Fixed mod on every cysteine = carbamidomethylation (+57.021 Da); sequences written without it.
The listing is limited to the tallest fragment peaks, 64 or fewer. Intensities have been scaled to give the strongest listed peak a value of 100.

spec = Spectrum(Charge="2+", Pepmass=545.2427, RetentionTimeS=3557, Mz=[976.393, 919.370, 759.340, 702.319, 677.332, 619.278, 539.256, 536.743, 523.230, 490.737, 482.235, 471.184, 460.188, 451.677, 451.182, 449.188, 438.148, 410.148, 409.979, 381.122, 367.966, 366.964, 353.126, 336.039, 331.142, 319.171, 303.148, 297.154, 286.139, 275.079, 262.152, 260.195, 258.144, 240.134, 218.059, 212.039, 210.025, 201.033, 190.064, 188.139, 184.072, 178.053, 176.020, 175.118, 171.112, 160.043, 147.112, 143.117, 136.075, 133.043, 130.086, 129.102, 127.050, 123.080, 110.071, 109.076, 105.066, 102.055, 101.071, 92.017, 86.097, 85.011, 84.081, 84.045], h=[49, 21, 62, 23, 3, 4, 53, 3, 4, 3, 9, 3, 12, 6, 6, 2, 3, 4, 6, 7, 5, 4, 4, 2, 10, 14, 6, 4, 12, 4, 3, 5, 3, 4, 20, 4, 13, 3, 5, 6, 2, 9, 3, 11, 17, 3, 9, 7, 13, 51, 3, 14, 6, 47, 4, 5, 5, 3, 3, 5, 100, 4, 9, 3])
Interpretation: LGCGYGYGSR
Confidence: 99%
Modifications: only the fixed ones; Monoisotopic mass: 1088.4709 Da; Precursor error: -0.1 ppm; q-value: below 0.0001; Order not fixed by the main ion series: none
Peak annotations: 86.097 [L/I immonium], 133.043 [C(cam) immonium], 136.075 [Y immonium], 143.117 [a2], 171.112 [b2], 175.118 [y1], 190.064 [internal GC-CO], 218.059 [internal GC], 262.152 [y2], 275.079 [internal GCG], 303.148 [a3], 319.171 [y3], 331.142 [b3], 381.122 [internal CGY], 451.182 [y8-H2O^2+], 451.677 [y8-NH3^2+], 460.188 [y8^2+], 482.235 [y4], 539.256 [y5], 702.319 [y6], 759.340 [y7], 919.370 [y8], 976.393 [y9]

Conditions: Species in the dataset: Homo sapiens and Mus musculus. Digest: trypsin. MS used: Q Exactive.